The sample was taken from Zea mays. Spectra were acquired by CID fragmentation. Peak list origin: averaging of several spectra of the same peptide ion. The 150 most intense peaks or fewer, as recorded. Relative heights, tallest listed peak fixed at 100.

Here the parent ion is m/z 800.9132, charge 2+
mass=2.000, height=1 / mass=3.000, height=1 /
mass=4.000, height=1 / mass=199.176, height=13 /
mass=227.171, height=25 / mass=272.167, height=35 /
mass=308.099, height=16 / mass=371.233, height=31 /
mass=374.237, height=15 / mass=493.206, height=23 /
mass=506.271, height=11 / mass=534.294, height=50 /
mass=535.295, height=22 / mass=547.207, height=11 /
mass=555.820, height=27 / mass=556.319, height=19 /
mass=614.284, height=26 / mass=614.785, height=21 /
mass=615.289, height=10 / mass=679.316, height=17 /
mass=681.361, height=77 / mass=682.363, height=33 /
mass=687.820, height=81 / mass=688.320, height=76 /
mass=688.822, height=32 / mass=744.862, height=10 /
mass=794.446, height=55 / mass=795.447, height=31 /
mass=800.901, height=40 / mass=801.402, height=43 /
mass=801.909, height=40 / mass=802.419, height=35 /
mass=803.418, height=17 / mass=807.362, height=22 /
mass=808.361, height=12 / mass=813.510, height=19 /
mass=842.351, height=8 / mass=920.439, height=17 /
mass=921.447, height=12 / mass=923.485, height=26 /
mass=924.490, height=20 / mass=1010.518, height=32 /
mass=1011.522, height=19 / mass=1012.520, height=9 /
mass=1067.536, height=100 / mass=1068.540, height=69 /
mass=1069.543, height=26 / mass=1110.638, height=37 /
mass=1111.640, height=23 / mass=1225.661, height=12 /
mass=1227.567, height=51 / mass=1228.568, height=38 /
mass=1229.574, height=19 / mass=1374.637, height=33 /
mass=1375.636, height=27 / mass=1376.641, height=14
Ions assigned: 272.17 (y2); 371.23 (y3); 534.29 (y4); 681.36 (y5); 794.45 (y6); 923.49 (y7); 1010.52 (y8); 1227.57 (y10); 614.28 (y10(2+)); 1374.64 (y11); 687.82 (y11(2+)); 227.17 (b2); 374.24 (b3); 807.36 (b7); 920.44 (b8); 679.32 (y11-17(2+)); 199.18 (a2); 800.90 (precursor(2+)); 308.10 (int. FC[Carbamidomethyl]); 535.30 (y4 M+1); 614.79 (y10(2+) M+1); 615.29 (y10(2+) M+2); 682.36 (y5 M+1); 688.32 (y11(2+) M+1); 688.82 (y11(2+) M+2); 795.45 (y6 M+1); 801.40 (precursor(2+) M+1); 801.91 (precursor(2+) M+2); 802.42 (precursor(2+) M+3); 808.36 (b7 M+1); 921.45 (b8 M+1); 924.49 (y7 M+1); 1011.52 (y8 M+1); 1012.52 (y8 M+2); 1228.57 (y10 M+1); 1229.57 (y10 M+2); 1375.64 (y11 M+1); 1376.64 (y11 M+2)
Proposed peptides:
#1 IIFC[Carbamidomethyl]GSELFYVPR [0.99]
Modifications: carbamidomethylation on C4
Theoretical neutral mass: 1599.8119 Da
Bonds covered: 9 of 12
Stretches of unproven order: C4-G5, P12-R13